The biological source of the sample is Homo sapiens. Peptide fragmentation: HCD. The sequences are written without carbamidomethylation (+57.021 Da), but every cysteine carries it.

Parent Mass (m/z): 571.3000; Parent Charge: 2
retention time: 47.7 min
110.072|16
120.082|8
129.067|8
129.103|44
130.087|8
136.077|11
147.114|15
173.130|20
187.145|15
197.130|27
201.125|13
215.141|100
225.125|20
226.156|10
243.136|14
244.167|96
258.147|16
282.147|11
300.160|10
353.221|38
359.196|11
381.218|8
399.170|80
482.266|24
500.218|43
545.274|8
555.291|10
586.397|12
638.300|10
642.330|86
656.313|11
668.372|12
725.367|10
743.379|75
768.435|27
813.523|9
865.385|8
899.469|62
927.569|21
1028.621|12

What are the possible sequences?
EIGVTPWDPK, probable, 90%

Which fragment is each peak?
a2 (215.141), y2 (244.167), y5 (642.330), internal PWD (399.170), y6 (743.379), y8 (899.469), y1-H2O (129.103), internal TPWD (500.218), b5-H2O (482.266), b2-H2O (225.125), internal VT-CO (173.130), internal GVT (258.147), y1 (147.114), b2 (243.136), internal VT (201.125), y3 (359.196), b3-H2O (282.147), y2-H2O (226.156), b3 (300.160), y6-H2O (725.367), b4-H2O (381.218), y1-NH3 (130.087), y4 (545.274)